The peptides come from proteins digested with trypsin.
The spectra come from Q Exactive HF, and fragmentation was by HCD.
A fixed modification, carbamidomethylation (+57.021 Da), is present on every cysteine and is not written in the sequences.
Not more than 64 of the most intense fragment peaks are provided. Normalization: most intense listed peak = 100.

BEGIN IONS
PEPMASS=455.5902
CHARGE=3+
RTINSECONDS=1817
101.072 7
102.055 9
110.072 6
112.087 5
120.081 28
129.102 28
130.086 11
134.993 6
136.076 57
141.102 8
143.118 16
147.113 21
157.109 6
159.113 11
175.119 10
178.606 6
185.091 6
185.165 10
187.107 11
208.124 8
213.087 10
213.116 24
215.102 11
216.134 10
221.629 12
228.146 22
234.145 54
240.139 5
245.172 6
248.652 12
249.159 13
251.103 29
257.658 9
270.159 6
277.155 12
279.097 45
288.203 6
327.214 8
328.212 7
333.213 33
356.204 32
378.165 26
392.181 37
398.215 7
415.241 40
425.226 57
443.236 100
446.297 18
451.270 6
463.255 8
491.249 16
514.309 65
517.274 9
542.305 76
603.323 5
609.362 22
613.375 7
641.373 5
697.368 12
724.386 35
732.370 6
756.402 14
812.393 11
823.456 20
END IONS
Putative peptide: RAQSVVDYLVSK
Confidence: 99%
Monoisotopic mass: 1363.7460 Da
Matched intensity: 80%
Precursor neutral mass: 1363.749 Da
Order not shown by the fragments: R1-A2
What each peak is: 101.072 Q immonium | 112.087 R-NH3 immonium | 129.102 y1-H2O | 130.086 y1-NH3 | 136.076 Y immonium | 147.113 y1 | 159.113 internal-SV-CO | 178.606 b3 2+ | 187.107 internal-SV | 213.116 b4-H2O 2+ | 215.102 internal-VD | 216.134 y2-H2O | 228.146 b2 | 234.145 y2 | 249.159 internal-YL-CO | 251.103 internal-DY-CO | 277.155 internal-YL | 279.097 internal-DY | 328.212 a3 | 333.213 y3 | 356.204 b3 | 378.165 internal-VDY | 392.181 internal-DYL | 415.241 a4 | 425.226 b4-H2O | 443.236 b4 | 446.297 y4 | 463.255 internal-YLVS | 491.249 internal-VDYL | 514.309 a5 | 542.305 b5 | 609.362 y5 | 613.375 a6 | 641.373 b6 | 724.386 y6 | 756.402 b7 | 823.456 y7